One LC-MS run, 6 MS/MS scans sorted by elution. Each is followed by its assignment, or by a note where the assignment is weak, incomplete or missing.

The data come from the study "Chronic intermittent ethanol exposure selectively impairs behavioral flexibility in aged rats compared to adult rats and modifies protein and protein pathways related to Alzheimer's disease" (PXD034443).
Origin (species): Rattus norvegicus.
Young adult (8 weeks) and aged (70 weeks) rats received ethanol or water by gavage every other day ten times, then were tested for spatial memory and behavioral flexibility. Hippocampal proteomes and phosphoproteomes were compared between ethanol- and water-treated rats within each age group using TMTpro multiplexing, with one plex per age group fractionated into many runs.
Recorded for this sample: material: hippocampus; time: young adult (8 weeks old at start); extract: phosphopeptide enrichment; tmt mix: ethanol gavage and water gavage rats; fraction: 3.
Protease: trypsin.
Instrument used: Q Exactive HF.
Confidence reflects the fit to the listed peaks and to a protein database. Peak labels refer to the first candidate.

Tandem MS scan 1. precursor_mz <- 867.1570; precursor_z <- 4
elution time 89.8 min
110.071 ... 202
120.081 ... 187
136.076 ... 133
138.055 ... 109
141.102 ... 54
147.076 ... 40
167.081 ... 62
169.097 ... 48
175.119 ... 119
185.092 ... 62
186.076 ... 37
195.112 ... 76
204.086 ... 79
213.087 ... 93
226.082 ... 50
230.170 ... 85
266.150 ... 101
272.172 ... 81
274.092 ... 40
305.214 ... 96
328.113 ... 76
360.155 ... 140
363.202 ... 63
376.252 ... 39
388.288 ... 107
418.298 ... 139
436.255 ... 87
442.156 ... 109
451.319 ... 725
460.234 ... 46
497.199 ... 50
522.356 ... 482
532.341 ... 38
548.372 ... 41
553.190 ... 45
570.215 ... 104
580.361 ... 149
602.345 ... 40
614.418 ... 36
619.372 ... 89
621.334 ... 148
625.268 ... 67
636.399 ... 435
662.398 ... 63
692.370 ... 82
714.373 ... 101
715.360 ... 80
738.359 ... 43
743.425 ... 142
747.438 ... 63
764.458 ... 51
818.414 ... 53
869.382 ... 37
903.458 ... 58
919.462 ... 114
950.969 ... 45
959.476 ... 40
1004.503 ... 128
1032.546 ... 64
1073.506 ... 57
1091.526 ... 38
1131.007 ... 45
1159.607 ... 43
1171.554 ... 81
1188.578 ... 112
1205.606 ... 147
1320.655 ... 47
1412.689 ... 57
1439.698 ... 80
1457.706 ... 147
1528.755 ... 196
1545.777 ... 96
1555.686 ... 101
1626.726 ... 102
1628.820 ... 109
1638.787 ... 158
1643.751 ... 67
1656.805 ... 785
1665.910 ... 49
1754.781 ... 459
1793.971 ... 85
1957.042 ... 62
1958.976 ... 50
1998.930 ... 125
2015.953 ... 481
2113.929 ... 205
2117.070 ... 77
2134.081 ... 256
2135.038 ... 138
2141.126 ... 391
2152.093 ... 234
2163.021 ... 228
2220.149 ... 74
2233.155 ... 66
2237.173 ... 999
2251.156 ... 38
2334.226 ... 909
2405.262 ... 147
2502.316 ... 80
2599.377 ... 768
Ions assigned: 451.319 y1, 522.356 y2, 636.399 y3, 764.458 y4, 1205.606 y8, 436.255 b1, 621.334 b3, 692.370 b4, 1555.686 b12, 1626.726 b13, 1754.781 b14, 2113.929 b17, 1131.007 b18²⁺, 619.372 y3-NH3, 747.438 y4-NH3, 1091.526 y7-NH3, 1188.578 y8-NH3, 818.414 b6-H3PO4, 919.462 b7-H3PO4, 1032.546 b8-H3PO4, 1320.655 b11-H3PO4, 1457.706 b12-H3PO4, 1528.755 b13-H3PO4, 1656.805 b14-H3PO4, 869.382 b14-NH3²⁺, 950.969 b16-H3PO4²⁺, 2015.953 b17-H3PO4, 2163.021 b18-H3PO4, 185.092 int(PD-CO), 213.087 int(PD), 328.113 int(PDD), 360.155 int(PFD), 442.156 int(PDDN), 570.215 int(PDDNQ), 110.071 imm(H), 120.081 imm(F), 305.214 whole tag
Best match: [+304.2071]-MGQAGS[+79.9663]TISNSHAQPFDFPDDNQNAK[+304.2071]
ID confidence: high
Other possibilities: [+304.2071]-MGQAGST[+79.9663]ISNSHAQPFDFPDDNQNAK[+304.2071], very low
The doubt is over which residue is modified.
Precursor error: +1.0 ppm
Matched intensity: 46%
Order taken from the database: G2-Q3, G5-H12, P15-D17, P19-N22

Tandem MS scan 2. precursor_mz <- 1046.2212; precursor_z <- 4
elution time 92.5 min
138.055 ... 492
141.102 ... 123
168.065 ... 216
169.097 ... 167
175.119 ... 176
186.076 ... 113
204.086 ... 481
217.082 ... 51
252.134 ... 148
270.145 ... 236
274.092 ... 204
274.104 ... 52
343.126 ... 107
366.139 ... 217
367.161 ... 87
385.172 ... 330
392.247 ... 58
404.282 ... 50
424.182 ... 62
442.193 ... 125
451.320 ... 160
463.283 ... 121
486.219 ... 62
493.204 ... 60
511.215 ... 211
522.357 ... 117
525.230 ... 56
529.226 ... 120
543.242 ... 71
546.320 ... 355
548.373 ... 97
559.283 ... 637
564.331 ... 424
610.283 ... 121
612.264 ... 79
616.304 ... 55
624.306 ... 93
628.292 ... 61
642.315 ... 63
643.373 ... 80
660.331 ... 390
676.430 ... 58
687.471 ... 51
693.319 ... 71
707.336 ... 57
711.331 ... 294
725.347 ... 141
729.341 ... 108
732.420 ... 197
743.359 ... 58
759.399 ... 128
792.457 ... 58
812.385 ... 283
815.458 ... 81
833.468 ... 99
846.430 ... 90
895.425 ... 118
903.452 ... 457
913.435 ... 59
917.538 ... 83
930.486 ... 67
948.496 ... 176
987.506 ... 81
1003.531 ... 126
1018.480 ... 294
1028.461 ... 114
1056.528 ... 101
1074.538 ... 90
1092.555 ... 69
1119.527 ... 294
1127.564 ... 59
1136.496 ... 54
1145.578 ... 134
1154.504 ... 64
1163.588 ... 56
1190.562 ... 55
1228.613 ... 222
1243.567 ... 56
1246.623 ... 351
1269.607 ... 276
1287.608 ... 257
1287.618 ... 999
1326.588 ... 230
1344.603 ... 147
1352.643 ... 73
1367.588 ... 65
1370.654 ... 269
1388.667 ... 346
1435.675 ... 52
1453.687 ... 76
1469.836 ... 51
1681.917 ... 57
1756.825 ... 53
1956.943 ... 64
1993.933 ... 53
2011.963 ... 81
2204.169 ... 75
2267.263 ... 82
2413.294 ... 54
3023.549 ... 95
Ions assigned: 175.119 y1, 559.283 y5, 660.331 y6, 759.399 y7, 846.430 y8, 903.452 y9, 1018.480 y10, 1119.527 y11, 1190.562 y12, 1287.618 y13, 1388.667 y14, 392.247 b1, 463.283 b2, 564.331 b3, 732.420 b5, 913.435 b6, 1028.461 b7, 1344.603 b11, 642.315 y6-H2O, 1269.607 y13-H2O, 1370.654 y14-H2O, 2011.963 y21-H2O, 546.320 b3-H2O, 643.373 b4-H2O, 815.458 b6-H3PO4, 895.425 b6-H2O, 930.486 b7-H3PO4, 987.506 b8-H3PO4, 1074.538 b9-H3PO4, 1154.504 b9-H2O, 1145.578 b10-H3PO4, 1246.623 b11-H3PO4, 1326.588 b11-H2O, 141.102 int(PA-CO), 169.097 int(PA), 217.082 int(TD), 252.134 int(ATP-H2O), 270.145 int(ATP), 274.104 int(TDG), 385.172 int(PATD), 442.193 int(PATDG), 529.226 int(PATDGS)
Best match: [+304.2071]-SATPAT[+79.9663]DGSATPATDGSVT[+79.9663]PATDGSITPATDGSVTPATDR
ID confidence: very low
Other possibilities: [+304.2071]-SATPAT[+79.9663]DGSATPATDGSVTPATDGSIT[+79.9663]PATDGSVTPATDR, very low; [+304.2071]-SATPAT[+79.9663]DGSATPATDGSVTPATDGS[+79.9663]ITPATDGSVTPATDR, very low; [+304.2071]-SATPAT[+79.9663]DGSATPATDGS[+79.9663]VTPATDGSITPATDGSVTPATDR, very low
The doubt is over which residue is modified.

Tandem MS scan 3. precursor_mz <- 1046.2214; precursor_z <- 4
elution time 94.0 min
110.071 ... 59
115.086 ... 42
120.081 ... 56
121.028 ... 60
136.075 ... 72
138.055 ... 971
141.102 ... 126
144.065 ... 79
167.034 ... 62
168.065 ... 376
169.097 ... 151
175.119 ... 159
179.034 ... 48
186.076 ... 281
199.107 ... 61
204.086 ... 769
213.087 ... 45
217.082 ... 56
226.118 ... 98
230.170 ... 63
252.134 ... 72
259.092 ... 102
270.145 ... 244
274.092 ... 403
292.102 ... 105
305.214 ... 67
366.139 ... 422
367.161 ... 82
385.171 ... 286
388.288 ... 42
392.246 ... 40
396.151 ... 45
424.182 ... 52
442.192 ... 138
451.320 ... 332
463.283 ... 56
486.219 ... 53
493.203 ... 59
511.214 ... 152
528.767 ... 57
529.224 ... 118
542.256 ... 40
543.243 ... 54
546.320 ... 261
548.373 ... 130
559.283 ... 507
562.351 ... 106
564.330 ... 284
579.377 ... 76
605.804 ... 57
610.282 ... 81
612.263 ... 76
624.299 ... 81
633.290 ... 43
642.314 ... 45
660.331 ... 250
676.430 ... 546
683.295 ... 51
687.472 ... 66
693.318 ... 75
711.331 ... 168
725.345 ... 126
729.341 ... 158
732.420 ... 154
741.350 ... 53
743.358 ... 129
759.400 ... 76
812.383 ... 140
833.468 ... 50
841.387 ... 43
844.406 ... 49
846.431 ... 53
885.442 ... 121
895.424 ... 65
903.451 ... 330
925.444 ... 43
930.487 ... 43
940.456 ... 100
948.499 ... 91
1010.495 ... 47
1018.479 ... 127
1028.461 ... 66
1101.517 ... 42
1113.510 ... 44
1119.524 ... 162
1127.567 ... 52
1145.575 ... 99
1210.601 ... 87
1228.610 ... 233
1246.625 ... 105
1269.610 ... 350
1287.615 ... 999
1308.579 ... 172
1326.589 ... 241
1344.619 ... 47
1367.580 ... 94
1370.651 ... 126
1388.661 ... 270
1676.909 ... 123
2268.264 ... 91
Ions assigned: 175.119 y1, 559.283 y5, 660.331 y6, 759.400 y7, 846.431 y8, 903.451 y9, 1018.479 y10, 1119.524 y11, 1287.615 y13, 1388.661 y14, 392.246 b1, 463.283 b2, 564.330 b3, 732.420 b5, 833.468 b6, 948.499 b7, 542.256 y5-NH3, 642.314 y6-H2O, 885.442 y9-H2O, 1101.517 y11-H2O, 1269.610 y13-H2O, 1370.651 y14-H2O, 546.320 b3-H2O, 930.487 b7-H2O, 1145.575 b10-H3PO4, 1246.625 b11-H3PO4, 1326.589 b11-H2O, 252.134 int(ATP-H2O), 270.145 int(ATP), 385.171 int(PATD), 442.192 int(PATDG), 529.224 int(PATDGS), 305.214 whole tag
Best match: [+304.2071]-SATPATDGS[+79.9663]ATPATDGSVT[+79.9663]PATDGSITPATDGSVTPATDR
ID confidence: very low
Other possibilities: [+304.2071]-SATPATDGS[+79.9663]ATPATDGS[+79.9663]VTPATDGSITPATDGSVTPATDR, very low; [+304.2071]-SATPATDGS[+79.9663]ATPATDGSVTPATDGSIT[+79.9663]PATDGSVTPATDR, very low; [+304.2071]-SATPATDGS[+79.9663]ATPATDGSVTPATDGS[+79.9663]ITPATDGSVTPATDR, very low
The doubt is over which residue is modified.

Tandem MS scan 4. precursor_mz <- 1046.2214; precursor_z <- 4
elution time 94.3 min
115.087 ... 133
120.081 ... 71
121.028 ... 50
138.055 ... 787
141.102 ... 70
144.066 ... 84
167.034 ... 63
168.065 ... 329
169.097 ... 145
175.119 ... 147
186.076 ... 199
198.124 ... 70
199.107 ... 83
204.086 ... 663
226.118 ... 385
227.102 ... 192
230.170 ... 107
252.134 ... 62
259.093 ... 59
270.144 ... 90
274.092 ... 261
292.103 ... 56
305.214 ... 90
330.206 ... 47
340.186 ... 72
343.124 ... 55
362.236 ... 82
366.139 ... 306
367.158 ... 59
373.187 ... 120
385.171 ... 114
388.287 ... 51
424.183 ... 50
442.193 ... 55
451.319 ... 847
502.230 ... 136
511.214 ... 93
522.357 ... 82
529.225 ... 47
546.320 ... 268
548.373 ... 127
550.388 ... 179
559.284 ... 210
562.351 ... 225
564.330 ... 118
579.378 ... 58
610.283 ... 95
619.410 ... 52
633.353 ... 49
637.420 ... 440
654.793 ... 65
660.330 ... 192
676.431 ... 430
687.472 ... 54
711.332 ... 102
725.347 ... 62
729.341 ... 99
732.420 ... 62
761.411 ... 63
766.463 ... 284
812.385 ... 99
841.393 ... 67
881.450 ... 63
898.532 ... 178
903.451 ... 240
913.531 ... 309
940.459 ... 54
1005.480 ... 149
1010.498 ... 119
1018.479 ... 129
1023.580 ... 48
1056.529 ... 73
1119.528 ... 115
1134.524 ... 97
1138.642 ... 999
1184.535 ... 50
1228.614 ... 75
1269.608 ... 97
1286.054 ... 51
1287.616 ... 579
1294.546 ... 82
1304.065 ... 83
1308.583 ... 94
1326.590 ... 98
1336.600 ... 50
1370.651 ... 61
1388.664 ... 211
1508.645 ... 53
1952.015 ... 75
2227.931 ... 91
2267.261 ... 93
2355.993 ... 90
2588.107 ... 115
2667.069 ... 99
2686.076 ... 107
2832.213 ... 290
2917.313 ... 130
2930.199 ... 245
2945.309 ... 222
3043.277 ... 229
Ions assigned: 175.119 y1, 559.284 y5, 660.330 y6, 903.451 y9, 1018.479 y10, 1119.528 y11, 1287.616 y13, 1388.664 y14, 564.330 b3, 732.420 b5, 373.187 y3-H2O, 1269.608 y13-H2O, 1370.651 y14-H2O, 546.320 b3-H2O, 1326.590 b11-H3PO4, 305.214 whole tag
Best match: [+304.2071]-SATPAT[+79.9663]DGSAT[+79.9663]PATDGSVTPATDGSITPATDGSVTPATDR
ID confidence: very low
Other possibilities: [+304.2071]-SATPATDGS[+79.9663]AT[+79.9663]PATDGSVTPATDGSITPATDGSVTPATDR, very low; [+304.2071]-SATPAT[+79.9663]DGS[+79.9663]ATPATDGSVTPATDGSITPATDGSVTPATDR, very low
The doubt is over which residue is modified.

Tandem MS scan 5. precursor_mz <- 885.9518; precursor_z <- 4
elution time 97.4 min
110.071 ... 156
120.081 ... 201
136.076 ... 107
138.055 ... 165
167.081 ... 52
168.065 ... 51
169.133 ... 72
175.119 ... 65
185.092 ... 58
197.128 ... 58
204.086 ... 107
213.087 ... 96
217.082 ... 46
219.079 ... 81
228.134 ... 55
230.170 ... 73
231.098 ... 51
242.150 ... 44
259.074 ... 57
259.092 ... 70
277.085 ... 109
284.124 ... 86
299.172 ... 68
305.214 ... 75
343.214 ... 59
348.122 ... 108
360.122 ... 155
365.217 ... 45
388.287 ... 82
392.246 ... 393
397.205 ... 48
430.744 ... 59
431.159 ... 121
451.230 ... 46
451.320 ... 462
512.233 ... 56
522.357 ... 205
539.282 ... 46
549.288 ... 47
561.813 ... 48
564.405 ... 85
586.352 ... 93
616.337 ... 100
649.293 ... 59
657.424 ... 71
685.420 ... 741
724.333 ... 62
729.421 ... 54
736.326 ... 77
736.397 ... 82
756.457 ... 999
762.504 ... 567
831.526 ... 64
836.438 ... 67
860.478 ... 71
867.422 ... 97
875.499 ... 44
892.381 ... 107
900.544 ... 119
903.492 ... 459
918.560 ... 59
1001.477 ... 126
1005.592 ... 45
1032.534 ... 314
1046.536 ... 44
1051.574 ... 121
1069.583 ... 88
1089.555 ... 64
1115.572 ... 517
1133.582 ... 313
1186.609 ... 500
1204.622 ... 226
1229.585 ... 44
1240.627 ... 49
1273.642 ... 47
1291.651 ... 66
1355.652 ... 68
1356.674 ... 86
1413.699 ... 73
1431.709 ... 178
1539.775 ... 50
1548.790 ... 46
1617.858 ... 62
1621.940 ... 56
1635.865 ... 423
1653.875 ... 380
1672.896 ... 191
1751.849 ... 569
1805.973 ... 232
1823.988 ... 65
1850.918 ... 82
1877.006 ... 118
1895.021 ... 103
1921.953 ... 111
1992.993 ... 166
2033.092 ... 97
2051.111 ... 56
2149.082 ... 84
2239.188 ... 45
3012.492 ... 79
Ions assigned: 451.320 y1, 564.405 y2, 762.504 y4, 1240.627 y8, 1355.652 y9, 1539.775 y11, 1751.849 y13, 1850.918 y14, 1921.953 y15, 1992.993 y16, 1046.536 y17²⁺, 2149.082 y18, 392.246 b1, 586.352 b3, 685.420 b4, 756.457 b5, 903.492 b6, 1032.534 b7, 1133.582 b8, 1204.622 b9, 1291.651 b10, 1548.790 b13, 831.526 y5-H3PO4, 918.560 y6-H3PO4, 1005.592 y7-H3PO4, 1653.875 y13-H3PO4, 867.422 y13-H2O²⁺, 1823.988 y15-H3PO4, 1895.021 y16-H3PO4, 2051.111 y18-H3PO4, 2239.188 y20-H3PO4, 1069.583 b8-CH4SO, 1115.572 b8-H2O, 1186.609 b9-H2O, 1273.642 b10-H2O, 1431.709 b12-H2O, 657.424 a4, 875.499 a6, 169.133 int(PV-CO), 185.092 int(PD-CO), 197.128 int(PV), 213.087 int(PD), 219.079 int(AM[+15.9949]), 228.134 int(GVA), 231.098 int(ET), 242.150 int(VAA), 259.074 int(M[+15.9949]E-H2O), 277.085 int(M[+15.9949]E), 284.124 int(PDA), 299.172 int(GVAA), 348.122 int(AM[+15.9949]E), 365.217 int(PPVA), 397.205 int(PDAL), 512.233 int(PDALD), 649.293 int(PDALDH), 110.071 imm(H), 305.214 whole tag
Best match: [+304.2071]-SPPVAM[+15.9949]ETASTGVAAVPDALDHSSS[+79.9663]PTLK[+304.2071]
ID confidence: high
Other possibilities: [+304.2071]-SPPVAM[+15.9949]ETASTGVAAVPDALDHSS[+79.9663]SPTLK[+304.2071], very low
The doubt is over which residue is modified.
Precursor error: +1.8 ppm
Matched intensity: 69%
Order taken from the database: P17-D18, A19-L20, H22-S25, P26-T27

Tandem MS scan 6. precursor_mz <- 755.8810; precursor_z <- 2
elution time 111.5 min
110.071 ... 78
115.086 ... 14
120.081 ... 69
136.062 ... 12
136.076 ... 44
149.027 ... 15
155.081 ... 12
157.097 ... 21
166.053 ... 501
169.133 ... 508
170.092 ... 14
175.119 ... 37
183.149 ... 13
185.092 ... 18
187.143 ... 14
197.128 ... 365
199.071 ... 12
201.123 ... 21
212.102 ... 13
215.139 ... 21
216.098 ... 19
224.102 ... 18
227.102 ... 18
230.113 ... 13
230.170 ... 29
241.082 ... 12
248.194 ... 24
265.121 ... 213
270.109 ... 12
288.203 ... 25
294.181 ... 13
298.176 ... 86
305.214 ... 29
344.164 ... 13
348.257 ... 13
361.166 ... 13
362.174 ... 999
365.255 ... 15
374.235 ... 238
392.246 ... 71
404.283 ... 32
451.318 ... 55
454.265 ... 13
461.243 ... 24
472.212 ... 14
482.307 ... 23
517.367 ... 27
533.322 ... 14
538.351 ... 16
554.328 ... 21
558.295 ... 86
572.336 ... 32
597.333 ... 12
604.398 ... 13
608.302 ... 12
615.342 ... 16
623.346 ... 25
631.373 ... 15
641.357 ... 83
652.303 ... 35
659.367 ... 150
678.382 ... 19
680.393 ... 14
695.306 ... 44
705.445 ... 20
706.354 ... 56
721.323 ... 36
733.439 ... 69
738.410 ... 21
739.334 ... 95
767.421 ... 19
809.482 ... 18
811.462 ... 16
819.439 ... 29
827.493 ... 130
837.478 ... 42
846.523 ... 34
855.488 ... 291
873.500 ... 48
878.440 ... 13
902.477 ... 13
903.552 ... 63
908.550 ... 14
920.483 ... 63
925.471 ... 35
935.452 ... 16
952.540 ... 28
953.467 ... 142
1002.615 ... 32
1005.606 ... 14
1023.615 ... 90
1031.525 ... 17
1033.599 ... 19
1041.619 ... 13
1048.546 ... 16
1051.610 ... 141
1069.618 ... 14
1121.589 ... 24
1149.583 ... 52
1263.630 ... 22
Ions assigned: 166.053 y1, 265.121 y2, 362.174 y3, 461.243 y4, 558.295 y5, 472.212 b1, 953.467 b6, 1149.583 b8, 201.123 y2-CH4SO, 298.176 y3-CH4SO, 344.164 y3-H2O, 572.336 b3-H3PO4, 652.303 b3-H2O, 659.367 b4-H3PO4, 739.334 b4-H2O, 855.488 b6-H3PO4, 935.452 b6-H2O, 952.540 b7-H3PO4, 1051.610 b8-H3PO4, 925.471 a6, 1121.589 a8, 157.097 int(SP-CO), 169.133 int(PV-CO), 185.092 int(SP), 197.128 int(PV), 294.181 int(PVP), 305.214 whole tag
Best match: [+304.2071]-S[+79.9663]PTSPVPVPVM[+15.9949]
ID confidence: low
Other possibilities: [+304.2071]-SPTS[+79.9663]PVPVPVM[+15.9949], very low; [+304.2071]-SPT[+79.9663]SPVPVPVM[+15.9949], very low
The doubt is over which residue is modified.